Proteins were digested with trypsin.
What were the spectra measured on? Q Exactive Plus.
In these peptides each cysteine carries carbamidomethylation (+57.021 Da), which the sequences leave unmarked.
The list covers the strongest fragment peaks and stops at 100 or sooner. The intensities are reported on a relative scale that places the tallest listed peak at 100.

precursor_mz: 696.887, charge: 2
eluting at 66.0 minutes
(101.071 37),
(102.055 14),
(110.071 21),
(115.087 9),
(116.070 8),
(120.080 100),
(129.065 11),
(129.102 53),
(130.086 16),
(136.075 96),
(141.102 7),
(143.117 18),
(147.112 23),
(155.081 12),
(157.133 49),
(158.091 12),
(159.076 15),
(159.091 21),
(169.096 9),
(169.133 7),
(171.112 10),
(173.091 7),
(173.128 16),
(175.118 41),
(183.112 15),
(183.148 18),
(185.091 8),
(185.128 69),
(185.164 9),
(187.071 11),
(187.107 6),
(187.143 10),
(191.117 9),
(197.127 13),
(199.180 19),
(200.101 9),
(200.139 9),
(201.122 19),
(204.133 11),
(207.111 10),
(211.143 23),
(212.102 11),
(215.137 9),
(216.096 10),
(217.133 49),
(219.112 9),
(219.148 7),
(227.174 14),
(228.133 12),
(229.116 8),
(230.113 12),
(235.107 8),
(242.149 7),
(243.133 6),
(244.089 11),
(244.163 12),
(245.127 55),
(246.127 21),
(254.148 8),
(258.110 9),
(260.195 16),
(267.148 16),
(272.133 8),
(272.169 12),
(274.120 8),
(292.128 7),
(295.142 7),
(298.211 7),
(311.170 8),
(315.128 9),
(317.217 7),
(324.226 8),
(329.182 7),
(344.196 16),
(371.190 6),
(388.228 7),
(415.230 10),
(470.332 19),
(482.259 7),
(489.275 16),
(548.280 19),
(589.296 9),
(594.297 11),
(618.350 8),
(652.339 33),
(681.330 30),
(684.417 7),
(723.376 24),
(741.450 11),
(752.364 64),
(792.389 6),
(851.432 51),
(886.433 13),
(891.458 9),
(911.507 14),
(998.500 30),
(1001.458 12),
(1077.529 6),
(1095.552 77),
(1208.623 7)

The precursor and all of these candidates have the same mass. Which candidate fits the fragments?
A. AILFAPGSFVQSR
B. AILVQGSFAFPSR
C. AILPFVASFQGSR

Answer: C
b and y ions matched to peaks: 8 for A, 6 for B and 10 for C.

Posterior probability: 0.99
Identified fragments: 101.071 is Imm-Q, 120.080 is Imm-F, 157.133 is a2, 158.091 is y1-NH3, 175.118 is y1, 185.128 is b2, 298.211 is b3, 324.226 is internal ILP, 344.196 is internal PFV, 415.230 is internal PFVA, 548.280 is y10^2+, 594.297 is y5, 681.330 is y6, 752.364 is y7, 851.432 is y8, 998.500 is y9, 1095.552 is y10